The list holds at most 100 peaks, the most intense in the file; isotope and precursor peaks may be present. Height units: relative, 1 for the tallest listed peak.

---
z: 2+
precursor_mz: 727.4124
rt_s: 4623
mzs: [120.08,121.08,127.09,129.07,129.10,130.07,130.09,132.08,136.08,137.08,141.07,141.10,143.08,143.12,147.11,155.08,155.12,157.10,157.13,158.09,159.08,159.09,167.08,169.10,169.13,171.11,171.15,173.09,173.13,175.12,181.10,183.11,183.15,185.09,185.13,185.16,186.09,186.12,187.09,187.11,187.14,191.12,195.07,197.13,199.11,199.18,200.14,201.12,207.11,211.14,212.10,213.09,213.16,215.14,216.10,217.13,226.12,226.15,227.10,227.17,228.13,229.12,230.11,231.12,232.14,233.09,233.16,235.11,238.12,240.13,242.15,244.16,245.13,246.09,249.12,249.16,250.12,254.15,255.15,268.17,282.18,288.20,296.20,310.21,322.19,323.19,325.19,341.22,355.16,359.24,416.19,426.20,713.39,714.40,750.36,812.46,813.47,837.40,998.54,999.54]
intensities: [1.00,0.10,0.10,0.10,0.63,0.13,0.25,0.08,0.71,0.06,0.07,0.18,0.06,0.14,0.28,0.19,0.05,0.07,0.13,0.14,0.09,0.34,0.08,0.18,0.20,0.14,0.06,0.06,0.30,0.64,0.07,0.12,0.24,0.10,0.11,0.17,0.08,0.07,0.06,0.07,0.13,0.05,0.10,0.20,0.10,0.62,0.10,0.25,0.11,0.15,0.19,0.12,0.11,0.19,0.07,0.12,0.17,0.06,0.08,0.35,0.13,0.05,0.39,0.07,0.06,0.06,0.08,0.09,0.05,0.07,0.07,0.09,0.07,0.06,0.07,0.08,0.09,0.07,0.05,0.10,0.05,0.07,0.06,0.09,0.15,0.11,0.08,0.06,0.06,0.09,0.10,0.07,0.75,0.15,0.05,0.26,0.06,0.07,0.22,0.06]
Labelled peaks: 175.12 is y1 +R | 288.20 is y2 +I | 359.24 is y3 +A | 713.39 is y6 +PQE | 812.46 is y7 +V | 998.54 is y8 +W | 227.17 is b2 +LL | 158.09 is y1-NH3 | 310.21 is b3-H2O | 199.18 is a2 | 325.19 is internal VPQ | 355.16 is internal PQE | 416.19 is internal TQW | 159.09 is W immonium | 714.40 is y6 13C | 813.47 is y7 13C | 999.54 is y8 13C
Assignment: LLTQWVPQEAIR - 99%
Mods: none
Monoisotopic mass: 1452.8089 Da
Share of listed intensity explained: 27%
Bond coverage: 7 of 11
Neutral mass: 1452.810 Da
Residues whose order the peaks leave open: T3-Q4, P7-E9

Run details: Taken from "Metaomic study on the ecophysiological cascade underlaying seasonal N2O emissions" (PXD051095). Sample details: organism: wastewater treatment plant microbial community; extract: total protein, tryptic peptides. The proteins were cleaved with trypsin. Mass spectrometer: Q Exactive Plus. Fragmentation method: HCD.